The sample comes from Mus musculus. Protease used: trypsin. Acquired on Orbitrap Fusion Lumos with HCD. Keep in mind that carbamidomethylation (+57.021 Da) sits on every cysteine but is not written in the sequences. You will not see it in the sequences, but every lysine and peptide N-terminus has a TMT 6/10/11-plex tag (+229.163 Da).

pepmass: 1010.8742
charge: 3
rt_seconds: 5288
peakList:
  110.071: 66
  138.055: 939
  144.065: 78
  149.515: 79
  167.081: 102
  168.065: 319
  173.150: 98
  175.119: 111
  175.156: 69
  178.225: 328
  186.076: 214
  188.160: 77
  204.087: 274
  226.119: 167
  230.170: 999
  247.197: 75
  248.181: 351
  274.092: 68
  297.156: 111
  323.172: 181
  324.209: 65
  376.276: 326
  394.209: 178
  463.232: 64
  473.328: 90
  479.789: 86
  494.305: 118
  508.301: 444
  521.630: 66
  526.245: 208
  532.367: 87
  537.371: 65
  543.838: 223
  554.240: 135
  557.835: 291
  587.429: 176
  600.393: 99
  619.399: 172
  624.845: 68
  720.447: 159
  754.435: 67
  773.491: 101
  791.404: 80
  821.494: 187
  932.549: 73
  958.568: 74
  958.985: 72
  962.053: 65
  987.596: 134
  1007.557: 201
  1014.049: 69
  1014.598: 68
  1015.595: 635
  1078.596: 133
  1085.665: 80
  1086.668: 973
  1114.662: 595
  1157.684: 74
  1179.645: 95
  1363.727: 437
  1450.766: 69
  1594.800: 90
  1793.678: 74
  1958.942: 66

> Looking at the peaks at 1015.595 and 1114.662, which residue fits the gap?
The gap comes to 99.067. The residue that fits is valine (V), residue mass 99.068.

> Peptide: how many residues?
The peptide has 24 residues.

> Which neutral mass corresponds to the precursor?
Take the m/z, subtract 1.00728, multiply what remains by 3, and you get 3029.601 Da.

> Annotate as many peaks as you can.
cleaved tag	230.170
int(PQA)	297.156
int(PPQ)	323.172
y1	376.276
int(PPQA)	394.209
b5^2+	479.789
b6^2+	508.301
y3	532.367
int(PPQAC)	554.240
b7^2+	557.835
b1	587.429
y4	619.399
y5	720.447
b11^2+	754.435
b3	773.491
y6	821.494
b5	958.568
y17^2+	958.985
a6	987.596
y8	1007.557
b6	1015.595
y9	1078.596
a7	1086.668
b7	1114.662
y10	1179.645
y12	1363.727
y14	1594.800

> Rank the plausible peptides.
KGEQGGVPPQACPSTAGETTSGVK (confidence 0.99)

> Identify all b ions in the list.
b1, b3, b5, b6, b7 and b11.

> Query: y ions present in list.
y1, y3, y4, y5, y6, y8, y9, y10, y12, y14 and y17.